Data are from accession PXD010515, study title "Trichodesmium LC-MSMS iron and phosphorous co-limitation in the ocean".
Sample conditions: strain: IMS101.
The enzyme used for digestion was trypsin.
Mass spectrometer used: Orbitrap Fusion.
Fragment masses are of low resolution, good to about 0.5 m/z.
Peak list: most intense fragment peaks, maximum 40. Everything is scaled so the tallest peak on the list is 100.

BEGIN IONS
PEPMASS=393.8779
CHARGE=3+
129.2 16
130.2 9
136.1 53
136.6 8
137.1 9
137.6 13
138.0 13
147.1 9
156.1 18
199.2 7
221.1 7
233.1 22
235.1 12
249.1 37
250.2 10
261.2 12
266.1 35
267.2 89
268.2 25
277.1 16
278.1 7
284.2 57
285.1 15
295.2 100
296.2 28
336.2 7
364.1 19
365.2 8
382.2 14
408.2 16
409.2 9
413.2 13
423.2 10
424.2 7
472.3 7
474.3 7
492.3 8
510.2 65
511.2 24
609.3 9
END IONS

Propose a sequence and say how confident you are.
FFLYVPEHK - secure

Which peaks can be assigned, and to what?
- 136.1: immonium Y
- 147.1: y1
- 266.1: y2-H2O
- 267.2: a2
- 277.1: b2-H2O or b4-H2O^2
- 284.2: y2
- 295.2: b2
- 336.2: b5^2
- 408.2: b3
- 413.2: y3
- 492.3: y4-H2O
- 510.2: y4
- 511.2: y4 isotope
- 609.3: y5

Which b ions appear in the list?
b2, b3 and b5.

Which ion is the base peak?
The signal at m/z 295.2 is annotated b2: the first 2 residues (FF), charge 1+.

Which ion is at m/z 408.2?
The ion observed at m/z 408.2 is b3. It represents the first 3 residues (FFL), charge 1+.